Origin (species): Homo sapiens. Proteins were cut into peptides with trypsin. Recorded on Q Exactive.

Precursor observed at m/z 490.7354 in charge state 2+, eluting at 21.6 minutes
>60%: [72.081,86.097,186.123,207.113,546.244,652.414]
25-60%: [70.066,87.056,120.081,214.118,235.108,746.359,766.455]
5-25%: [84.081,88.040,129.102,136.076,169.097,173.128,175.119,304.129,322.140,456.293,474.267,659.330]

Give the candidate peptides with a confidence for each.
{"SFSLGPC(cam)GR": "99%"}

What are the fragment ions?
70.066 imm P
86.097 imm L/I
120.081 imm F
175.119 y1
207.113 a2
235.108 b2
304.129 b3-18
322.140 b3
546.244 y5
659.330 y6
746.359 y7

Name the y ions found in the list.
y1, y5, y6 and y7.

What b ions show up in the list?
b2 and b3.

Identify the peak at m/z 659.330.
Ion: y6. m/z: 659.330. Corresponds to the last 6 residues (LGPCGR), charge 1+.